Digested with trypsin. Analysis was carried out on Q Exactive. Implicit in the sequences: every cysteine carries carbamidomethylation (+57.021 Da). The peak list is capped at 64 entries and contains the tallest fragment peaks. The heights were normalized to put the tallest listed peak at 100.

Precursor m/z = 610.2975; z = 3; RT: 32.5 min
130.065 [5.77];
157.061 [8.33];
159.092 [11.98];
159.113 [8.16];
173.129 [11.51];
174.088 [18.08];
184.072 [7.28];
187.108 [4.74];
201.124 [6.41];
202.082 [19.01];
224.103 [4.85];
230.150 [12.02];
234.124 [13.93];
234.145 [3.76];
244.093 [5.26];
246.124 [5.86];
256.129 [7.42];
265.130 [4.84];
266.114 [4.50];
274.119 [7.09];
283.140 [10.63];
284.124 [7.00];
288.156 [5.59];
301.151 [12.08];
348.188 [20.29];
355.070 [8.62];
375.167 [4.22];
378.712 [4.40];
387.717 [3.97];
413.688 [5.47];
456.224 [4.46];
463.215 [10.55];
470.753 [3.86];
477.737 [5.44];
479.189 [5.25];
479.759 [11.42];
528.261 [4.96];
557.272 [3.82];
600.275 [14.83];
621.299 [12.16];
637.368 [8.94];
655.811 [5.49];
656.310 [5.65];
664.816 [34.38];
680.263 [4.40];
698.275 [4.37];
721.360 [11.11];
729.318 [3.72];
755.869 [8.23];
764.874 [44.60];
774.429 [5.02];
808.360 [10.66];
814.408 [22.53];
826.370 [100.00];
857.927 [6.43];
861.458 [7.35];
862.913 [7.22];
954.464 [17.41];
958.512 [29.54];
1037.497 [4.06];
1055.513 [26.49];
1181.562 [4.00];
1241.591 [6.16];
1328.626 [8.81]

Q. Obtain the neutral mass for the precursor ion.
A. The value is 1827.871 Da, the product of (m/z − 1.00728) and 3.

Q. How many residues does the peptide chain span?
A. Residue count: 17.

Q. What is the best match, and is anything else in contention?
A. NSVSLSWTKPEHDGGSK
P(correct): 99%

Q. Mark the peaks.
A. 826.370 (y8) | 764.874 (y14(2+)) | 664.816 (y12(2+)) | 1055.513 (y10) | 814.408 (y15(2+)) | 348.188 (y4) | 202.082 (b2) | 174.088 (a2) | 954.464 (y9) | 600.275 (y6) | 621.299 (y11(2+)) | 301.151 (b3) | 230.150 (int. TK) | 159.092 (imm W) | 173.129 (int. SL-CO) | 721.360 (y13(2+)) | 808.360 (y8-H2O) | 283.140 (b3-H2O) | 463.215 (y5) | 1328.626 (y12) | 755.869 (y14-H2O(2+)) | 159.113 (int. SV-CO) | 184.072 (b2-H2O) | 274.119 (int. SW) | 284.124 (b3-NH3) | 857.927 (y16(2+)) | 201.124 (int. SL) | 1241.591 (y11) | 246.124 (int. SW-CO) | 656.310 (y12-H2O(2+) isotope) | 288.156 (int. SLS) | 655.811 (y12-H2O(2+)) | 413.688 (y8(2+)) | 477.737 (y9(2+)) | 479.189 (int. PEHD) | 528.261 (y10(2+)) | 187.108 (int. SV) | 375.167 (int. SWT) | 1037.497 (y10-H2O) | 234.145 (y2) | 729.318 (y7)
Apparently also in the isolation window: NFPSHTVYVR (2+), giving 637.368 (y5) | 774.429 (y6) | 861.458 (y7) | 958.512 (y8)